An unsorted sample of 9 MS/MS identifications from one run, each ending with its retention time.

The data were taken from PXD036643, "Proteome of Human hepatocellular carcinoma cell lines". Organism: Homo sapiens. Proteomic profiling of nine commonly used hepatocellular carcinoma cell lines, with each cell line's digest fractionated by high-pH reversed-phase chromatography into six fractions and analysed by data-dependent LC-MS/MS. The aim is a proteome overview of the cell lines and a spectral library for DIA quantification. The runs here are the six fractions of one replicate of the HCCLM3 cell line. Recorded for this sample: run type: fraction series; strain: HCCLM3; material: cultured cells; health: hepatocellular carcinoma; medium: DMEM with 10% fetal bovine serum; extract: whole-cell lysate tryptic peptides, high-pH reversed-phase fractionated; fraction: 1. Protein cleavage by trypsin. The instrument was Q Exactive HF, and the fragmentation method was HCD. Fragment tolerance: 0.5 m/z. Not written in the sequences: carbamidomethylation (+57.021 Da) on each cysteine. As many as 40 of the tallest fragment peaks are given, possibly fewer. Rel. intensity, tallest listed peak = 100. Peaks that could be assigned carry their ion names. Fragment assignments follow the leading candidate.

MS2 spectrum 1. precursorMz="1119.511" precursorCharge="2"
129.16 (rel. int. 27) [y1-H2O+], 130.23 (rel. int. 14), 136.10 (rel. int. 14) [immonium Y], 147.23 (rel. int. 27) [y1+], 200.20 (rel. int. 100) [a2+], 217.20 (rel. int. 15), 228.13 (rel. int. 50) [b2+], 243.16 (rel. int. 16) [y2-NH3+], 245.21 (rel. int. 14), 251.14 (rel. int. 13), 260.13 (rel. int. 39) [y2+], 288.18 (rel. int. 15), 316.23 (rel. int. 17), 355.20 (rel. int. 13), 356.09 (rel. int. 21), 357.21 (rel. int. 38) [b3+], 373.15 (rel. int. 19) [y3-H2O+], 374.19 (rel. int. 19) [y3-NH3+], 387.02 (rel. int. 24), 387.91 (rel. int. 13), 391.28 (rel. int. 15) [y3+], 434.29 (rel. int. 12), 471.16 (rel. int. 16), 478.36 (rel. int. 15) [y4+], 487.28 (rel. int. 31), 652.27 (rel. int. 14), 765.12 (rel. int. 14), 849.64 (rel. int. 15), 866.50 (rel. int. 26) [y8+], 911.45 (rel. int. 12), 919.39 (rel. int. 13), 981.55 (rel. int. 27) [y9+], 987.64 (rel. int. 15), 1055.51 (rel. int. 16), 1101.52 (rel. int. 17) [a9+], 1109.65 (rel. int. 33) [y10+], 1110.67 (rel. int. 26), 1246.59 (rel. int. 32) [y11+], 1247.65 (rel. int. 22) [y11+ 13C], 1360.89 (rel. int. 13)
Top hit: NLEEDDYLHKDTGETSMLK, probability 0.99
tR = 42.2 min

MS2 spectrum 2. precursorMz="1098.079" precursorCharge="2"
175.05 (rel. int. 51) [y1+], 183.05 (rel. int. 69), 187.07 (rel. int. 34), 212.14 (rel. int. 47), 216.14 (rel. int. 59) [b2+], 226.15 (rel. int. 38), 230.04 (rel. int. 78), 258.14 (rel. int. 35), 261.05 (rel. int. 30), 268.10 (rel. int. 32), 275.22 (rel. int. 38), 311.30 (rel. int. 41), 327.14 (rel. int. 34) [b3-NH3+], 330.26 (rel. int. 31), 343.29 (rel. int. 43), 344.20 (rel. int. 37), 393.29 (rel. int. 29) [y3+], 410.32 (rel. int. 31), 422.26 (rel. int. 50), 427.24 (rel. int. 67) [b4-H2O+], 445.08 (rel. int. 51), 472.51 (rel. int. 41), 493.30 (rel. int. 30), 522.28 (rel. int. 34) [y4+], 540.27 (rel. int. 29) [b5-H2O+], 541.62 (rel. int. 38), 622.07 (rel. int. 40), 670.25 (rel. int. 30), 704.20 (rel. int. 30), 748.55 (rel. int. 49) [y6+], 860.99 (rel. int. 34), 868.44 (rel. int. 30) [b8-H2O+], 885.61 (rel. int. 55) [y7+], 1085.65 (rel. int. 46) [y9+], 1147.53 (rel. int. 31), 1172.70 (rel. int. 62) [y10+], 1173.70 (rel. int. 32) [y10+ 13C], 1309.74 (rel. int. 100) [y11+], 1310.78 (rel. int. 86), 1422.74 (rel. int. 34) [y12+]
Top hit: SQQTISQLHSTVHLIEFAR, probability 0.99
tR = 54.7 min

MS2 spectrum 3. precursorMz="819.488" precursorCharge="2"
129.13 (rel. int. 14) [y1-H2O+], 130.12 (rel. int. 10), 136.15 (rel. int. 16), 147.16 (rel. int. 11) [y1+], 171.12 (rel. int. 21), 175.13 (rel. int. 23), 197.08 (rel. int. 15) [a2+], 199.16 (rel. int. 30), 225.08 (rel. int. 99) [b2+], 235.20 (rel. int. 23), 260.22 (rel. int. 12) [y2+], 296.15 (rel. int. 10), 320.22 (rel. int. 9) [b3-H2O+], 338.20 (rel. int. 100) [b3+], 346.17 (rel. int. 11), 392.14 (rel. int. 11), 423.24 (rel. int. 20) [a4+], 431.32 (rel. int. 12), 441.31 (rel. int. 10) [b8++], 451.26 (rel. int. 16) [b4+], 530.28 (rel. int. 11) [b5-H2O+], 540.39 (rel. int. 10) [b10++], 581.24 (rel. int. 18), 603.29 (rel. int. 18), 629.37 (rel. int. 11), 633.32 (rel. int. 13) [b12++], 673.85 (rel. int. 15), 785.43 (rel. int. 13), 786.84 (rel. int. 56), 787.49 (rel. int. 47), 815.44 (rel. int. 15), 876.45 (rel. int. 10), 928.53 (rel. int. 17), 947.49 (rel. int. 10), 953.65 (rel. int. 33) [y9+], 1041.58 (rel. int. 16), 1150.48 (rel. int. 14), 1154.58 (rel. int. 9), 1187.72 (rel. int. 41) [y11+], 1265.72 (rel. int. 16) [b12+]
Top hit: SHILPHPVVVADLLK, probability 0.99
tR = 56.0 min

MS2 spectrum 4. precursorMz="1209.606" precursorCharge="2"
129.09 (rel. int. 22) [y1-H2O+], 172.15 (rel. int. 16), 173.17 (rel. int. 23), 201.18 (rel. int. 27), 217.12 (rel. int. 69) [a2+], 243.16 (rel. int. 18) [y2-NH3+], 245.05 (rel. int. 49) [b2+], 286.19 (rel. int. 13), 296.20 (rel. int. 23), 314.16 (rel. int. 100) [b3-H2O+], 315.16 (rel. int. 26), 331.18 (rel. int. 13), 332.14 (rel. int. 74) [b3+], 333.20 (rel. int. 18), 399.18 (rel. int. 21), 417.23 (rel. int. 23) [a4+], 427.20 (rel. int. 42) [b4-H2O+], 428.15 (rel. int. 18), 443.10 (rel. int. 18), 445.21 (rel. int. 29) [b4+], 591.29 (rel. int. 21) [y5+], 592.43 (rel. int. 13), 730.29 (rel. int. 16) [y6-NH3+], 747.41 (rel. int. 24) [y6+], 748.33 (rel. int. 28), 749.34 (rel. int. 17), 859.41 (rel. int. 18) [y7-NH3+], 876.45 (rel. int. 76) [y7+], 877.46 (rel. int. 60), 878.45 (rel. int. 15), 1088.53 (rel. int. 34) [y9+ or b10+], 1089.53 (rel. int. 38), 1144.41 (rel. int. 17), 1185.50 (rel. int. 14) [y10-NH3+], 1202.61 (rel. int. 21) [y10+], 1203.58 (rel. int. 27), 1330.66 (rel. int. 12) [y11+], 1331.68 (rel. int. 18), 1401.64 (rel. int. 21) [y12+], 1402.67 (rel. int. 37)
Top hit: MISLIESGWAQNPDERPSFLK, probability 0.99
tR = 70.0 min

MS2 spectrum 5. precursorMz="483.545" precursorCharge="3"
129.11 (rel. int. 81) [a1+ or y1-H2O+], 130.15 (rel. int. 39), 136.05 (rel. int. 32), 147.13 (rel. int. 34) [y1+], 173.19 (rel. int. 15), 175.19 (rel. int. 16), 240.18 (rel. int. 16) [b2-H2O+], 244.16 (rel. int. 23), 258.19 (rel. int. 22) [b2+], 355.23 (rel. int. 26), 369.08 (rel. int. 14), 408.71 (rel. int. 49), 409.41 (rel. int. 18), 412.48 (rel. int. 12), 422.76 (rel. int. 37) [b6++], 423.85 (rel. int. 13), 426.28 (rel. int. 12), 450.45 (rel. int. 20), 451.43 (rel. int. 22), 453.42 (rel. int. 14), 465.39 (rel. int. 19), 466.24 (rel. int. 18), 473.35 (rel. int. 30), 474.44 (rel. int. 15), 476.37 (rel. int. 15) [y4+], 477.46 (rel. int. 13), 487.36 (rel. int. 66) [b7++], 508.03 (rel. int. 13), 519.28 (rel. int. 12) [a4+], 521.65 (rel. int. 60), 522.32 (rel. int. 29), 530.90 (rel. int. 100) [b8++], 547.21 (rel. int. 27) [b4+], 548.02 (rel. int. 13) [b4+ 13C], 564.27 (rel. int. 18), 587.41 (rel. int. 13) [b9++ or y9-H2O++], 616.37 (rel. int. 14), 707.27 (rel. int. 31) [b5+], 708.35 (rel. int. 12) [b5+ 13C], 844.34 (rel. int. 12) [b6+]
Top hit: RTCECHESIEK, probability 0.99
tR = 10.1 min

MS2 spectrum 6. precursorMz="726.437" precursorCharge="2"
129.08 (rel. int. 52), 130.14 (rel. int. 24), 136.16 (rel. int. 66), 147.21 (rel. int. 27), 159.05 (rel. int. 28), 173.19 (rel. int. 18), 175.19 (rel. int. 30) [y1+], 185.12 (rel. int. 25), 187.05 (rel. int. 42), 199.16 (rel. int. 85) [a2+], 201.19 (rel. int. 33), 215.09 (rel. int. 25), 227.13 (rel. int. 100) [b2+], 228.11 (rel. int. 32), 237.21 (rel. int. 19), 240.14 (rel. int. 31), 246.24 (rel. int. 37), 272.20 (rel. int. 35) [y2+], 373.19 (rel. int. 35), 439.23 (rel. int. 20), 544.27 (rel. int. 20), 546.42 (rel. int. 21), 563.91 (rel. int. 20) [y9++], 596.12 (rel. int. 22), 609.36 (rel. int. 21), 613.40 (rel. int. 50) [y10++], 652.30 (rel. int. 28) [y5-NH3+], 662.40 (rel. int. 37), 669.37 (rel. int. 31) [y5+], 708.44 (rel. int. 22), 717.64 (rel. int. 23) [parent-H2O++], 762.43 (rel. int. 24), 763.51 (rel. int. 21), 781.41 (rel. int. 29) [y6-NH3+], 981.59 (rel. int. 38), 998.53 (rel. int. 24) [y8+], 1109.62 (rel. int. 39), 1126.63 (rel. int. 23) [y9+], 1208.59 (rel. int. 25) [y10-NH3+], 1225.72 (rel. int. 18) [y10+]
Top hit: LLVQSIELQRPR, probability 0.99
tR = 47.6 min

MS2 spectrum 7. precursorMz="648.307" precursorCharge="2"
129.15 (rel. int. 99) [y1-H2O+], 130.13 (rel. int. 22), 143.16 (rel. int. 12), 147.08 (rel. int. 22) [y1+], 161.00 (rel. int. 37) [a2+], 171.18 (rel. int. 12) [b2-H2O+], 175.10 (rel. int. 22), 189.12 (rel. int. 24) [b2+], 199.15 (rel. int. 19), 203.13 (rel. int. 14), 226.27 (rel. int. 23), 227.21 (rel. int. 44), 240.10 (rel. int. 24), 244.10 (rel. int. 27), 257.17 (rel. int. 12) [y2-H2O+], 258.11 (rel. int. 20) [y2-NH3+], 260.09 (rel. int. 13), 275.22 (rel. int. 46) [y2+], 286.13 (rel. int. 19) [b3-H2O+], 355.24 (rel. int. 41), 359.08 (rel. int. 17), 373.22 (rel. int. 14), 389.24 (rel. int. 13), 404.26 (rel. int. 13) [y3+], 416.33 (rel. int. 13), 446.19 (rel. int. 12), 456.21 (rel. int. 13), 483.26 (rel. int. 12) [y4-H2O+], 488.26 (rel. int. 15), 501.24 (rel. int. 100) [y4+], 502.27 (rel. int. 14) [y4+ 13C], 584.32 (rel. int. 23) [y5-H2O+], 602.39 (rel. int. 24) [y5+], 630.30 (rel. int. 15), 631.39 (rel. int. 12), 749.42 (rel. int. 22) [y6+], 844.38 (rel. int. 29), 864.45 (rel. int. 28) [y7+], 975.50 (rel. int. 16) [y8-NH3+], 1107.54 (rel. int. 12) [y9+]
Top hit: TSDQDFTPEKK, probability 0.99
tR = 16.6 min

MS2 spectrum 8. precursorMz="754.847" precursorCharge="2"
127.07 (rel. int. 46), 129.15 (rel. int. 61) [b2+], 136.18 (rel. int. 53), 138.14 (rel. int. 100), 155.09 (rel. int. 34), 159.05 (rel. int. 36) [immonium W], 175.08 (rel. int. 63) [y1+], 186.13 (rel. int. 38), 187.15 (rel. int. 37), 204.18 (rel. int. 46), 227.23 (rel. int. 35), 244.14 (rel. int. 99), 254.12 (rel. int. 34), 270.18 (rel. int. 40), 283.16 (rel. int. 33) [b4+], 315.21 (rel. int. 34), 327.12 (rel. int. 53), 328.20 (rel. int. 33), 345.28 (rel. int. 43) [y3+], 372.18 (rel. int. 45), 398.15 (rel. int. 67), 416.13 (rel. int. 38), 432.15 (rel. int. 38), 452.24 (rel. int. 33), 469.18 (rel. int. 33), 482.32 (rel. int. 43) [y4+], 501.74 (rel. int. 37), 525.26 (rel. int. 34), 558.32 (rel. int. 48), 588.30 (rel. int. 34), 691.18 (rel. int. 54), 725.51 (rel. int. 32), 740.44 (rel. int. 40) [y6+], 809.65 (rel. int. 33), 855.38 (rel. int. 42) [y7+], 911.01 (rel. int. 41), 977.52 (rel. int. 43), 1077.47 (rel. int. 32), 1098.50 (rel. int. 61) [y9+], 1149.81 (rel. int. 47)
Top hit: GAPGQGWDEEHLGR, probability 0.99
tR = 34.3 min

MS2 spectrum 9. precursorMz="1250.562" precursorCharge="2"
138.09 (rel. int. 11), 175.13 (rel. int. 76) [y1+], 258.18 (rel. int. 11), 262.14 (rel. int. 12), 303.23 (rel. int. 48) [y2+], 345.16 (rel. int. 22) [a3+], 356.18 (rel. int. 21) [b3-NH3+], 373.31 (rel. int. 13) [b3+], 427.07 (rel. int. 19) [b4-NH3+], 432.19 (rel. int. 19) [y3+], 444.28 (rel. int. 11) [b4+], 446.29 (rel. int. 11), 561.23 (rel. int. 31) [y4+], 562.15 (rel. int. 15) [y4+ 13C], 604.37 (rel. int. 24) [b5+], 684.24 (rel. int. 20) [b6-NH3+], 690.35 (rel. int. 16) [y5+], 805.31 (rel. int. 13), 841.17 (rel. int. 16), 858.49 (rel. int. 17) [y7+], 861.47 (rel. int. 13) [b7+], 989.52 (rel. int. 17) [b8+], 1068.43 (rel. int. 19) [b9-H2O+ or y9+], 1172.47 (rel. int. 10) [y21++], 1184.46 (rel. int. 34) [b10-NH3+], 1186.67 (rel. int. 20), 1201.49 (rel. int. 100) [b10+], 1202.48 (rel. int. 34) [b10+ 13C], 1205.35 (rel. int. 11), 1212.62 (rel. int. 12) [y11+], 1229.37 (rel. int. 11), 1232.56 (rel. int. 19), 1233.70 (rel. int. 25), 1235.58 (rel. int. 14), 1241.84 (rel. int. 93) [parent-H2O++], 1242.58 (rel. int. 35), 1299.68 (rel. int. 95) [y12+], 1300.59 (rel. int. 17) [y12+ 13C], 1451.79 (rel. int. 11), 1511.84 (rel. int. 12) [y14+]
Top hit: RSEACPCQPDSGSPLPAEEEKR, probability 0.99
tR = 24.4 min